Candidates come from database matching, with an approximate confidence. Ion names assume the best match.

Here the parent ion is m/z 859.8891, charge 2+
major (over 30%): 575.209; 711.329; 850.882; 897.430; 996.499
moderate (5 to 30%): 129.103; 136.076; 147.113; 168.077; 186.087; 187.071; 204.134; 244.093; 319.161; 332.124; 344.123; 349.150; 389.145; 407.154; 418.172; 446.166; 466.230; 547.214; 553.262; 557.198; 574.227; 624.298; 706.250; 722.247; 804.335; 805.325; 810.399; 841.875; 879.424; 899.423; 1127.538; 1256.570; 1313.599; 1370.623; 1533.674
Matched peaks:
- 897.430: y9
- 575.209: b6-NH3
- 711.329: y7
- 850.882: precursor-H2O²⁺
- 996.499: y10
- 1127.538: y11
- 553.262: y5
- 446.166: b5-NH3
- 204.134: y2
- 332.124: b3-NH3
- 136.076: Imm-Y
- 1370.623: y14
- 624.298: y6
- 389.145: b4-NH3
- 319.161: y3
- 810.399: y8
- 349.150: b3
- 706.250: b7-NH3
- 466.230: y4
- 244.093: internal GGE
- 186.087: b2
- 1313.599: y13
- 407.154: internal YGGE
- 1256.570: y12
- 1533.674: y15
- 804.335: b8-H2O
- 129.103: y1-H2O
- 574.227: b6-H2O
- 187.071: internal GE
- 879.424: y9-H2O
- 168.077: b2-H2O
- 147.113: y1
Possible identities: {"QGYGGEMVSVSASFDGK": 0.99}
Modifications: none; Chemical formula: C73H111N19O27S; Monoisotopic mass: 1717.7618 Da; Backbone bonds with an ion: 15 of 16; Protein's organism: Homo sapiens; Measured neutral mass: 1717.764 Da; Order taken from the database: Q1-G2

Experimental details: Sample: Homo sapiens. Digestion: trypsin. The method of fragmentation was HCD.